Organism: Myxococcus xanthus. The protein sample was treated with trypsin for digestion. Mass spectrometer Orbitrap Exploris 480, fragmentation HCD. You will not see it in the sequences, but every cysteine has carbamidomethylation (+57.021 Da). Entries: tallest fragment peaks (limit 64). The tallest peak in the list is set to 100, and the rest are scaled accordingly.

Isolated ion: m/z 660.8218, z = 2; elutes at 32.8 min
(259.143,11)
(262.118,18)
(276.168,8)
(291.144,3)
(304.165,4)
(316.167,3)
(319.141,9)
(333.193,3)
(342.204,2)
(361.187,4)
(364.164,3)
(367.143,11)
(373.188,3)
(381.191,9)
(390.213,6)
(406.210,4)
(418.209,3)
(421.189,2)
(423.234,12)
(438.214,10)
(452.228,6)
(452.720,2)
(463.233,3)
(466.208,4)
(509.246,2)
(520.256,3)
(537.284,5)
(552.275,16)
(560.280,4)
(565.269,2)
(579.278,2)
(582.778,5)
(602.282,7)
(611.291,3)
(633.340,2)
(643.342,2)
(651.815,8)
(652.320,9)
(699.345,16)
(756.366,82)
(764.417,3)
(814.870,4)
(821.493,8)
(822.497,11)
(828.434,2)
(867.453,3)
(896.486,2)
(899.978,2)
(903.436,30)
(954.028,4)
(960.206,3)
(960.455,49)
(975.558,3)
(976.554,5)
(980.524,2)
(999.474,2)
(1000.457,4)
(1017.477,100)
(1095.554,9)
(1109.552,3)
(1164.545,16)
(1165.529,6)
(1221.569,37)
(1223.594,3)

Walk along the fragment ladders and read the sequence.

With a charge of 2+, the precursor at m/z 660.8218 amounts to 1319.629 Da as a neutral molecule.

For the y series, read from the C-terminus and start from water plus a proton (19.018):
y2 276.168: +257.150 = possibly E + K, or R + T (order not shown)
y3 423.234: +147.066 = F
y4 552.275: +129.041 = E
y5 699.345: +147.070 = F
y6 756.366: +57.021 = G
y7 903.436: +147.070 = F
y8 960.455: +57.019 = G
y9 1017.477: +57.022 = G
y10 1164.545: +147.068 = F
y11 1221.569: +57.024 = G
Delta (MH+ - last y): 99.07 = V

Reading the b ions from the N-terminus, with a proton (1.007) as the start:
b ion 304.165: +303.158 = possibly F + R (order not shown)
b ion 361.187: +57.022 = G
b ion 418.209: +57.022 = G

What the steps support is VGFGGFGFEF<gap 257.150>; they leave the rest open.

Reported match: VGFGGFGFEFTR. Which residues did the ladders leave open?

257.150 = TR (calculated 257.149)
Calculated mass 1319.630 Da; observed 1319.629 Da.

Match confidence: near certain
Labelled peaks: 259.14 y2-NH3, 262.12 internal-GFG, 276.17 y2, 304.17 b3, 319.14 internal-GFGG, 333.19 a4, 361.19 b4, 390.21 a5, 406.21 y3-NH3, 418.21 b5, 423.23 y3, 509.25 y9++, 552.28 y4, 582.78 y10++, 602.28 y11-H2O++, 611.29 y11++, 651.82 prec-H2O++, 652.32 prec-H2O++ isotope, 699.35 y5, 756.37 y6, 903.44 y7, 960.46 y8, 999.47 y9-H2O, 1000.46 y9-NH3, 1017.48 y9, 1164.55 y10, 1221.57 y11